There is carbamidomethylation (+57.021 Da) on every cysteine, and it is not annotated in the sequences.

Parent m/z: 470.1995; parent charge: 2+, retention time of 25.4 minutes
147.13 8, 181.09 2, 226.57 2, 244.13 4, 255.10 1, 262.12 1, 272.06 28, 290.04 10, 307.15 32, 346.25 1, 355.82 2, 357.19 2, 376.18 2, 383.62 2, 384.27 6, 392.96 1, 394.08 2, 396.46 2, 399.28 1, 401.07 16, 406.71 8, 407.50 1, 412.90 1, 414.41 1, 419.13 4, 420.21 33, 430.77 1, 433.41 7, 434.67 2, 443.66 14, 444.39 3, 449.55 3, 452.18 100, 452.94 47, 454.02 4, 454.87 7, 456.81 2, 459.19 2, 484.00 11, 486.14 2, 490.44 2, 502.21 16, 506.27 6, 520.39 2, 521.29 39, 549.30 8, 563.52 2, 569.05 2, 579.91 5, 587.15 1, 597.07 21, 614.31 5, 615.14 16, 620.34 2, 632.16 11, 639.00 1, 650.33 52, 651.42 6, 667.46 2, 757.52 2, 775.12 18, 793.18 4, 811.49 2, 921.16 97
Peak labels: 147.13 (y1); 307.15 (y2); 420.21 (y3); 521.29 (y4); 650.33 (y5); 290.04 (b2); 419.13 (b3); 793.18 (b6); 272.06 (b2-H2O); 401.07 (b3-H2O); 502.21 (b4-H2O); 615.14 (b5-H2O); 651.42 (y5 M+1)
Peptide matches: {"CQ[+0.9840]ETLCK": 0.98}
Calculated mass: 938.3838 Da
Error: +0.7 ppm
Explained intensity: 38%
Bonds covered: 5 of 6
From protein: Spider venom protein (NPIL_275751, A0A8X6U5C5)
Neutral mass: 938.384 Da
Order not shown by the fragments: C1-Q2

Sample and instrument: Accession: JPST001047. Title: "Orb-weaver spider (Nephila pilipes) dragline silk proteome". Material from Nephila pilipes was analysed. The peptides come from proteins digested with trypsin. Spectrometer: LTQ Orbitrap. Low-resolution MS/MS; allow 0.5 m/z on fragment masses.